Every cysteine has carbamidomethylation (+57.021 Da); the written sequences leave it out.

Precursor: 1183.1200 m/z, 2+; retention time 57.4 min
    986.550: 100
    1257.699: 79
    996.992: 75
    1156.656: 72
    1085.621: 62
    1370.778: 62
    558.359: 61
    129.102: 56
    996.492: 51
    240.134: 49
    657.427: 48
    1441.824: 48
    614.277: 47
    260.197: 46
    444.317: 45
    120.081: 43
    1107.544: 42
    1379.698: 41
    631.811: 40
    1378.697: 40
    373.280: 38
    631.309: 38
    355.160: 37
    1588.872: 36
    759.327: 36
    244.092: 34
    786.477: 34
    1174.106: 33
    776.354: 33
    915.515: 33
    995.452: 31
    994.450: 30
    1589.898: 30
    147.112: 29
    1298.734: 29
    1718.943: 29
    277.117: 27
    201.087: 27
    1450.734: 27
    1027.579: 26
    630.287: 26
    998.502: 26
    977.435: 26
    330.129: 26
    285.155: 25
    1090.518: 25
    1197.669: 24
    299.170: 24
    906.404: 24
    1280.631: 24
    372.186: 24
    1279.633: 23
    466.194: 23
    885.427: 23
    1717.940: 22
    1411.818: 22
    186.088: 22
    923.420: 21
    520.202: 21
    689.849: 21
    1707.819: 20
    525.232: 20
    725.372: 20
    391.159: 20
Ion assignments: 120.081 [imm F], 129.102 [y1-H2O+], 147.112 [y1+], 186.088 [internal-NA], 201.087 [internal-AE], 240.134 [b2-H2O+], 244.092 [internal-DQ], 260.197 [y2+], 277.117 [internal-FE], 285.155 [internal-VNA], 299.170 [internal-NAI], 330.129 [internal-AEE], 355.160 [b3-H2O+], 372.186 [internal-KDQ], 373.280 [y3+], 391.159 [internal-DQF], 444.317 [y4+], 520.202 [internal-DQFE], 558.359 [y5+], 630.287 [b5-H2O+], 631.811 [b11-H2O++], 657.427 [y6+], 759.327 [b6-H2O+], 786.477 [y7+], 906.404 [b7-H2O+], 915.515 [y8+], 977.435 [b8-H2O+], 986.550 [y9+], 995.452 [b8+], 996.992 [b18++], 1085.621 [y10+], 1090.518 [b9-H2O+], 1156.656 [y11+], 1174.106 [prec-H2O++], 1257.699 [y12+], 1280.631 [b11+], 1370.778 [y13+], 1379.698 [b12+], 1441.824 [y14+], 1450.734 [b13+], 1588.872 [y15+], 1717.940 [y16+], 1718.943 [y16+ 13C]
Rank 1: [Acetyl]-SKDQFEFALTAVAEEVNAILK
Confidence: 99%
Mods: acetylation on the N-terminus; Elemental formula: C107H169N25O35; Theoretical neutral mass: 2364.2213 Da; Intensity explained: 73%; Bonds covered: 16 of 20; Species: Homo sapiens; Stretches of unproven order: S1-F5

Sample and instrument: The sample under study is from Homo sapiens. Digestion enzyme: trypsin. The method of fragmentation was HCD.